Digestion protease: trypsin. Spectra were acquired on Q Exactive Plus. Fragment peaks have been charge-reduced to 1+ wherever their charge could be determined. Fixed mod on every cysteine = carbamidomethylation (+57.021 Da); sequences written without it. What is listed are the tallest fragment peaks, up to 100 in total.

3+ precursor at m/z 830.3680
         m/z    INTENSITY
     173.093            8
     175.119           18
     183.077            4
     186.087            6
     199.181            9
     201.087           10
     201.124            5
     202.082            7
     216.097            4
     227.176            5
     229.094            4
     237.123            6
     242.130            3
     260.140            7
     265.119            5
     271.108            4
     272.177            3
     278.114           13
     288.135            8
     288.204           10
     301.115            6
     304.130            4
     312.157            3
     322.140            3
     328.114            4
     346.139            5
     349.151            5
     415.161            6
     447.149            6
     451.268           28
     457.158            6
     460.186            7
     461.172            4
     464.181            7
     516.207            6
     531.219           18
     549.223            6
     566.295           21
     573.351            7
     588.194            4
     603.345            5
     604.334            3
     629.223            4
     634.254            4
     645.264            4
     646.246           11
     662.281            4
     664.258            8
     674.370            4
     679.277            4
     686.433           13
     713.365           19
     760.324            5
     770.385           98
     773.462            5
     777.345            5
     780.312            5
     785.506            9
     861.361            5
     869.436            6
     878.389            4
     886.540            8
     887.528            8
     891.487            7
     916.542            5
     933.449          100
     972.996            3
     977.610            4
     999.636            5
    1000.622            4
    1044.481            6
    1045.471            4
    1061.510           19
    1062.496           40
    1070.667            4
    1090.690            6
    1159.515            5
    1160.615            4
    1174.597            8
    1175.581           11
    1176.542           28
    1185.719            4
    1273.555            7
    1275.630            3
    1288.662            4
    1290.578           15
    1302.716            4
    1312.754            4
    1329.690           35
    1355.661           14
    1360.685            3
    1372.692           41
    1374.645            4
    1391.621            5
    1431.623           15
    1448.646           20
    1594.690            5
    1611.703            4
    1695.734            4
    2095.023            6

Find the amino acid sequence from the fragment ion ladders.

The uncharged mass of the precursor at m/z 830.3680 (3+) is 2488.082 Da.

y series | from C-terminus | start H2O + H+ (19.018):
y1 175.119: +156.101 = R
y2 288.204: +113.085 = L/I
y3 451.268: +163.064 = Y
y4 566.295: +115.027 = D
y5 713.365: +147.070 = F
y6 770.385: +57.020 = G
y7 933.449: +163.064 = Y
y8 1062.496: +129.047 = E
y9 1176.542: +114.046 = N
y10 1290.578: +114.036 = N
y11 1391.621: +101.043 = T
y12 1448.646: +57.025 = G
y13 1611.703: +163.057 = Y
Spacing between the final y ion and MH+: 877.39 = a gap, left open

b series read N-terminus first; origin at a proton (1.007):
b2 201.087: +200.080 = a gap that could be A + E
b? 664.258: +463.171 = a gap, left open
b? 777.345: +113.087 = L/I
b? 878.389: +101.044 = T

Sequence with mass gaps: <200.080><463.171>LTYGTNNEYGFDYLR. L stands for leucine or isoleucine, which have the same mass.

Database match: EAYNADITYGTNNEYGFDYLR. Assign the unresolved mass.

- EA: calculated 200.080, observed 200.080
- YNAD: calculated 463.170, observed 463.171
Peptide mass: 2488.082 Da (calculated).

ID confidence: firm, 99%
Fragment ions:
- y1, 175.119
- y2, 288.204
- y3, 451.268
- y4, 566.295
- y5, 713.365
- y6, 770.385
- y7, 933.449
- y8, 1062.496
- y9, 1176.542
- y10, 1290.578
- y11, 1391.621
- y12, 1448.646
- y13, 1611.703
- b2, 201.087
- b6, 664.258
- b7, 777.345
- b8, 878.389
- y8-18, 1044.481
- y8-17, 1045.471
- y9-17, 1159.515
- y10-17, 1273.555
- y12-17, 1431.623
- y13-17, 1594.690
- y14-17, 1695.734
- b2-18, 183.077
- b3-18, 346.139
- b4-18, 460.186
- b4-17, 461.172
- b5-18, 531.219
- b6-18, 646.246
- b7-17, 760.324
- b8-17, 861.361
- a2, 173.093
- internal NA, 186.087
- internal TN, 216.097
- internal NN, 229.094
- internal TY-28, 237.123
- internal TY, 265.119
- internal YN, 278.114
- internal NAD, 301.115
- internal TYG-18, 304.130
- internal TYG, 322.140
- internal AYN, 349.151
- internal YNAD, 464.181